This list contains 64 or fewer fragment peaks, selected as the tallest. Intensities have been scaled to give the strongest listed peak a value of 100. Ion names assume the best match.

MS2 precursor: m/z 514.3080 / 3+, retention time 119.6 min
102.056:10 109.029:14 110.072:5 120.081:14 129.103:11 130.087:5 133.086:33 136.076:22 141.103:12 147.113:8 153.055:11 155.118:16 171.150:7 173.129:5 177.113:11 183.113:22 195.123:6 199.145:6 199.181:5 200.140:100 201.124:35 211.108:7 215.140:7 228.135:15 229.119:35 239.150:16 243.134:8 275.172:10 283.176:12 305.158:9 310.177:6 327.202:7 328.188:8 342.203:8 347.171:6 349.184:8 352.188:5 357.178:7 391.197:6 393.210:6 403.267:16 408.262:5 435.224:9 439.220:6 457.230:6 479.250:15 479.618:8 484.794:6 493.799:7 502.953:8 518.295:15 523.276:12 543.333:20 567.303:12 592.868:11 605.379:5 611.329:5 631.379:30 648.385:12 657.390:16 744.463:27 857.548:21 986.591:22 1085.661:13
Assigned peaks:
102.056  immonium E
129.103  y1-H2O
130.087  y1-NH3
147.113  y1
171.150  int(VV-CO)
199.145  int(VV)
200.140  a2
201.124  y2-NH3
211.108  b2-NH3
215.140  int(IE-CO)
228.135  b2
229.119  int(EV)
243.134  int(IE)
275.172  y3
310.177  int(EVV-H2O)
328.188  int(EVV)
342.203  int(IEV)
357.178  b3
403.267  y4
439.220  b4-NH3
457.230  int(EVVE)
484.794  y9-H2O^2
493.799  y9^2
518.295  y5
543.333  y10^2
592.868  y11^2
631.379  y6
648.385  y12-H2O^2
657.390  y12^2
744.463  y7
857.548  y8
986.591  y9
1085.661  y10
ID: NIEVVELLLDKGAK
Confidence in the match: almost certain, 99%
Lower-ranked matches: none
Mods: none | Molecular formula: C69H121N17O22 | Calculated mass: 1539.8872 Da | Mass error: +9.7 ppm

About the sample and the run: Sample organism: Homo sapiens. Conditions of this sample: strain: SH-SY5Y; material: cells; genotype: tetracycline-inducible TrkA expression, induced; treatment: NGF, unstimulated control (SILAC mix); method: Q Exactive, triple SILAC labelling; extract: TrkA interactome pull-down; silac time points: 0, 5, 10 min. The proteins were cleaved with trypsin. How were the ions fragmented? By HCD.